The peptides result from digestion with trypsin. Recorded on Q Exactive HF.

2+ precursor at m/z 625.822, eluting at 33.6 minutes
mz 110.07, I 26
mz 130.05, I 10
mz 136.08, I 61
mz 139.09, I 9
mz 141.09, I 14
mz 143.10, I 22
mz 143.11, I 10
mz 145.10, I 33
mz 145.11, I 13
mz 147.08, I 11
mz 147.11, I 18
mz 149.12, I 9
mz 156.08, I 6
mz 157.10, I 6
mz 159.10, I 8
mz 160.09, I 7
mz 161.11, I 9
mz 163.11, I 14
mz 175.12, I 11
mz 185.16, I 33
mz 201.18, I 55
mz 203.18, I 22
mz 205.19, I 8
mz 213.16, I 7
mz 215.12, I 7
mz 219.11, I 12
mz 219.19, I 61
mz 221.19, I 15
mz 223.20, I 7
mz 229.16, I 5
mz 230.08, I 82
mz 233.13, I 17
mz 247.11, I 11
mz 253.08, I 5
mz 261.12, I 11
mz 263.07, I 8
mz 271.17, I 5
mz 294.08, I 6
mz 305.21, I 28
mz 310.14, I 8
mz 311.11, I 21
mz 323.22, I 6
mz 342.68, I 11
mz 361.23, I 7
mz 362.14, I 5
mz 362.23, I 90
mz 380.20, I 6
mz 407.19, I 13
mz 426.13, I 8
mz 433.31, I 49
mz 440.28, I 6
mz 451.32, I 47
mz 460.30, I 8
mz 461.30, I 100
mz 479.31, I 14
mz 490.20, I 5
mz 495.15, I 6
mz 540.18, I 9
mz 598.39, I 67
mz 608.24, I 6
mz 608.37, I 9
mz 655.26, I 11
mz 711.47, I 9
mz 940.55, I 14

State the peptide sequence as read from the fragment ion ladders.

Converting the precursor at m/z 625.822 (2+) to neutral mass gives 1249.629 Da.

In the y series, reading runs from the C-terminus and begins at water plus a proton (19.018):
y1 451.32: +432.30 = K(+304.21)
y2 598.39: +147.07 = F
y3 711.47: +113.08 = L/I
y5 940.55: +229.08 = possibly D + N
Spacing between the final y ion and MH+: 310.09 = possibly M(+15.99) + Y

The b-ion series, read from the N-terminus, with a start of 1.007 (one proton):
b2 311.11: +310.10 = possibly M(+15.99) + Y
b3 426.13: +115.02 = D
b4 540.18: +114.05 = N
Mass difference, last b ion to MH+ minus H2O: 692.45 = residues left unassigned

That gives [310.10]DNLFK[+304.2054]; these steps do not settle the rest. L is written for L/I.

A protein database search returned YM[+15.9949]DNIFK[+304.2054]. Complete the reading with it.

310.10 Da is YM[+15.9949], whose residues add up to 310.099.
Whole peptide: calculated 1249.632 Da, measured 1249.629.

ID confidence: 99%
Peaks accounted for: y2 598.39, Imm-Y 136.08, y1-H2O 433.31, y1 451.32, b2 311.11, y5 940.55, b2-CH4SO 247.11, b4 540.18, y3 711.47, b3 426.13, b3-CH4SO 362.14